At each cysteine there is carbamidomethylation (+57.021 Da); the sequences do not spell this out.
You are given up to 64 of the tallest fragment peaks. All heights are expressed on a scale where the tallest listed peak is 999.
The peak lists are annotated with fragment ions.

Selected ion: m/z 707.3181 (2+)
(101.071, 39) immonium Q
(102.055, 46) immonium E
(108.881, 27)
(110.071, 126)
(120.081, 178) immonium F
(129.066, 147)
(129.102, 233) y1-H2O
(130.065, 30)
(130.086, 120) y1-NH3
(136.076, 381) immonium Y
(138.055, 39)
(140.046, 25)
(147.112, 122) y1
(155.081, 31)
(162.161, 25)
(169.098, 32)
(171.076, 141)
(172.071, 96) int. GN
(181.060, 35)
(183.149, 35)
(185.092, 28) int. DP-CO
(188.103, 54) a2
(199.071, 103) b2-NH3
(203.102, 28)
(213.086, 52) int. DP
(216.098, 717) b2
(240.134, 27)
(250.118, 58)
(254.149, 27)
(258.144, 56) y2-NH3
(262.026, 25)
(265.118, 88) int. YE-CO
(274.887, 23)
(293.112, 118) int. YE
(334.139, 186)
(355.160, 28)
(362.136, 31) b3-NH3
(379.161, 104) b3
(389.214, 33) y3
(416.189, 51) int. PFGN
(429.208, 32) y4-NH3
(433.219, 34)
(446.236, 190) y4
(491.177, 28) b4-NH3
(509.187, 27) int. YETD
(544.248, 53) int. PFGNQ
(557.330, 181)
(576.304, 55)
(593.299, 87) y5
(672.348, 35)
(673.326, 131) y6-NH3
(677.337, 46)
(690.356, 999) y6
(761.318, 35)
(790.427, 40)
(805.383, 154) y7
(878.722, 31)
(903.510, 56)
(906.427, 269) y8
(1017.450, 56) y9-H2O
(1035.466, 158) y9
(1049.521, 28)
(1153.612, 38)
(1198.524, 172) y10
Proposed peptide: TNYETDPFGNQK
Confidence: confident
Formula: C61H88N16O23 | Error: +0.6 ppm | Explained intensity: 75% | Source protein: SHSP domain-containing protein (MEDL_23235, A0A8S3RLT0) | Organism: Mytilus edulis | Residues whose order the peaks leave open: T1-N2, N10-Q11

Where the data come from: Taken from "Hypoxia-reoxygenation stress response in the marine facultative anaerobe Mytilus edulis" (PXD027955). Taxonomy: Mytilus edulis. Conditions of this sample: material: digestive gland mitochondria; extract: phosphoprotein enrichment; treatment: hypoxia-reoxygenation (10 min anoxia, 15 min reoxygenation). The protease used was trypsin. The mass spectrometer was Q Exactive.